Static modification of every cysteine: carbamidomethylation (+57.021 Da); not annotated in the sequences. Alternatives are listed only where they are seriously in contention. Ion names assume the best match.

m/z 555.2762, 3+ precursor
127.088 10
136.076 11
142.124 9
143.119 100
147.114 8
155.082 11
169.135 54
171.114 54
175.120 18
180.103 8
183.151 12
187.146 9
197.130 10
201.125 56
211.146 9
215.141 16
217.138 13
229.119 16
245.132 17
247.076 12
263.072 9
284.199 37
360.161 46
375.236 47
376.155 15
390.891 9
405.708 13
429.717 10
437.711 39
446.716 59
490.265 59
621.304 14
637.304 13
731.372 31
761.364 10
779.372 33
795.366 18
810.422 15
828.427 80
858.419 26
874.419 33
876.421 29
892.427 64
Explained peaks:
175.120: y1 +R
375.236: y3 +SL
490.265: y4 +D
637.304: y5 +M[Oxidation]
795.366: y7 +GT
892.427: y8 +P
446.716: y8(2+)
171.114: b2 +AV
284.199: b3 +L
731.372: y7-CH4SO
828.427: y8-CH4SO
874.419: y8-H2O
437.711: y8-H2O(2+)
143.119: a2
127.088: internal-PG-CO
155.082: internal-PG
201.125: internal-SL
217.138: internal-LM-CO
229.119: internal-DL
245.132: internal-LM
247.076: internal-MD
263.072: internal-M[Oxidation]D
360.161: internal-LMD
Top candidate: AVLMDLEPGTM[Oxidation]DSLR 50%; alternatively AVLMDLEPGTM[Oxidation]DSIR 50%
Precursor neutral mass: 1662.807 Da

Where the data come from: Sample species: Arabidopsis thaliana. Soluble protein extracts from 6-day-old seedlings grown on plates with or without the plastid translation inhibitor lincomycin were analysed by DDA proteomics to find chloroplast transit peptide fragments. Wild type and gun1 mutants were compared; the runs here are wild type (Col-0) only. Recorded for this sample: strain: Col-0; genotype: wild type; material: seedlings (cotyledons); treatment: lincomycin; time: 6 days after sowing; extract: soluble protein fraction. The enzyme used for digestion was trypsin. Instrument = Q Exactive.